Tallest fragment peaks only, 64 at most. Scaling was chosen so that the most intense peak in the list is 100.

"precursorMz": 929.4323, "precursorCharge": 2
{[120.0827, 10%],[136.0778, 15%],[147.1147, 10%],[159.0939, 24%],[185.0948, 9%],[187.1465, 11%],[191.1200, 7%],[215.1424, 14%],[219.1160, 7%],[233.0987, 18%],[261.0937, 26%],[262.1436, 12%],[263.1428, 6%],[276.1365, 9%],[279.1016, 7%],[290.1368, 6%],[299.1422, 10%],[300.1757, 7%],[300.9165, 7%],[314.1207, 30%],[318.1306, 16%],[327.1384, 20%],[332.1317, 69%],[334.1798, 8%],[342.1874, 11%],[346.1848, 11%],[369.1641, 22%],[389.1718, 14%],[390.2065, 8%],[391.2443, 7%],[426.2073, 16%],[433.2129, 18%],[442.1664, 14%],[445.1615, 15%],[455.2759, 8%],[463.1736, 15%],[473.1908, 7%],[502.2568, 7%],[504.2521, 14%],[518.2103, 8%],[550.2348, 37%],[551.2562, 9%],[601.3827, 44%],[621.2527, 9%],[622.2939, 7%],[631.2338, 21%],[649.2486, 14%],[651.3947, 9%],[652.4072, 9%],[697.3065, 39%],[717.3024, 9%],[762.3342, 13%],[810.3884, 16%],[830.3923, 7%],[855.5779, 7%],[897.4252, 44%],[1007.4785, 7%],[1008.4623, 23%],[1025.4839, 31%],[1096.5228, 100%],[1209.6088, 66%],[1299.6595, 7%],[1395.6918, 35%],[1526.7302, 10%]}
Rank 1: EMAMWLAQSLFC[Carbamidomethyl]QDK
Chance of being right: 99%
Formula: C81H124N20O24S3 | Mass error: +13.0 ppm | Cleavages seen: 13 of 14 | Observed mass: 1856.850 Da
Annotation:
y1	147.1147
y2	262.1436
y3	390.2065
y4	550.2348
y5	697.3065
y6	810.3884
y7	897.4252
y8	1025.4839
y9	1096.5228
y10	1209.6088
y11	1395.6918
y12	1526.7302
b2	261.0937
b3	332.1317
b4	463.1736
b6	762.3342
y8-H2O	1007.4785
y8-NH3	1008.4623
b3-H2O	314.1207
b4-H2O	445.1615
a2	233.0987
int MW-CO	290.1368
int WL	300.1757
int MW	318.1306
int AMW	389.1718
int AMWL	502.2568
Imm-F	120.0827
Imm-W	159.0939

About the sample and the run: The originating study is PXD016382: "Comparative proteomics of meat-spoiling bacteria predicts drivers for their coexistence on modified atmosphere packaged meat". Sample details: material: bacterial cells; medium: meat simulation medium; time: exponential growth phase. The proteins had been digested by trypsin. The peptide ions were fragmented by HCD; the mass spectrometer was Q Exactive HF-X.